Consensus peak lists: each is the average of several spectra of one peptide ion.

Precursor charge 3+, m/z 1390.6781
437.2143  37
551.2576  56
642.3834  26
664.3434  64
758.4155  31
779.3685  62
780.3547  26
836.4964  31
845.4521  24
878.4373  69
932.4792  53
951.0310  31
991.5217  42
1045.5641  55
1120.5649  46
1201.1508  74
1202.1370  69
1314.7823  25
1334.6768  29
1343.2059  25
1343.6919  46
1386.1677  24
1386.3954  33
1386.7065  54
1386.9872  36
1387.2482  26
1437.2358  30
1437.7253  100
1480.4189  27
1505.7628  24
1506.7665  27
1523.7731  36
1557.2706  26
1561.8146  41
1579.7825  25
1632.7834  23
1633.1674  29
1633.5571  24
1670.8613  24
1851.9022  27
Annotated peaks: 1437.7253 -> y26^2 | 642.3834 -> b7
Putative peptide: LAVVSTANQDSPLM[Oxidation]GEAISGASGFPIM[Oxidation]GLDVWEHAYYLK
Estimated confidence: 60%
Not ruled out: another sequence or form, 40%

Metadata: The sample is from Escherichia coli. Precursor fragmentation: HCD.